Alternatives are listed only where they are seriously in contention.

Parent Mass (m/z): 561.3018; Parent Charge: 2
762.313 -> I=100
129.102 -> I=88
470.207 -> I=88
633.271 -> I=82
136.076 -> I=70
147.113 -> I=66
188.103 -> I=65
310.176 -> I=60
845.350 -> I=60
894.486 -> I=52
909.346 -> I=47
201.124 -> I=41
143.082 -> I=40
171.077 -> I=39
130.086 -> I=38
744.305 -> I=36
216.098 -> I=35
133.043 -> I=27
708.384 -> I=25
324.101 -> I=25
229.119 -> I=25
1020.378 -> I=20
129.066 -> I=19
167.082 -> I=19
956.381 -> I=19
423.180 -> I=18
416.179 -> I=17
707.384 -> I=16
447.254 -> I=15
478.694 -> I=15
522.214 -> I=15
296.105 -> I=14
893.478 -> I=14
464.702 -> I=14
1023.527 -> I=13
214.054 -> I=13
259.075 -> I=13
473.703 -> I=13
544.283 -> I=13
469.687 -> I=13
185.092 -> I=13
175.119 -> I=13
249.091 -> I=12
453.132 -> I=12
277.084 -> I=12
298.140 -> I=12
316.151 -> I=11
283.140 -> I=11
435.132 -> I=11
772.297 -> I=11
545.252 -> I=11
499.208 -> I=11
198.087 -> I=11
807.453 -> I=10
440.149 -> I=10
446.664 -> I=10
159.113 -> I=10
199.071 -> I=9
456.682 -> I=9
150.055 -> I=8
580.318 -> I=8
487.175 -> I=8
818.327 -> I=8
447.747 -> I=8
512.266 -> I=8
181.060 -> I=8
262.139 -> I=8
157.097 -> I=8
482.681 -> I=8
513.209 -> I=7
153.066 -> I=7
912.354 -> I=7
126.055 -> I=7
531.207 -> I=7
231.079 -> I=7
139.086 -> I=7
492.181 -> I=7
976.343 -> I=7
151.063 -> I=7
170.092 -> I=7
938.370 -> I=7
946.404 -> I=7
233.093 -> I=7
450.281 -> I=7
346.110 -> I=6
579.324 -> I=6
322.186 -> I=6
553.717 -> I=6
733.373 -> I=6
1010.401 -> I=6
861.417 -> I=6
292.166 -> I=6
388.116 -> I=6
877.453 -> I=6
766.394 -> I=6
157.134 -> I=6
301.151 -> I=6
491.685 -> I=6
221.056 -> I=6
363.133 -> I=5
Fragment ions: 147.113 -> y1 +K, 450.281 -> y3 +FR, 579.324 -> y4 +E, 707.384 -> y5 +Q, 893.478 -> y7 +SV, 229.119 -> b2 +VE, 316.151 -> b3 +S, 129.102 -> y1-H2O, 130.086 -> y1-NH3, 298.140 -> b3-H2O, 201.124 -> a2
Peptide matches:
1. VESVQEFRK - fairly high
Modifications: none
Monoisotopic mass: 1120.5877 Da
Mass error: +1.2 ppm
From protein: Short-chain dehydrogenase/reductase (BmSDR1, D4Q9I1)
Residues: 62-70
Taxon: Bombyx mori

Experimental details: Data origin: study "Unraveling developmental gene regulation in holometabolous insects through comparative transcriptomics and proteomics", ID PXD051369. The biological material was derived from Bombyx mori. Sample details: material: whole animal; time: egg, freshly laid (white); stage: egg. Proteolysis: trypsin. Fragmentation was carried out by HCD, with Orbitrap Exploris 480 as the instrument.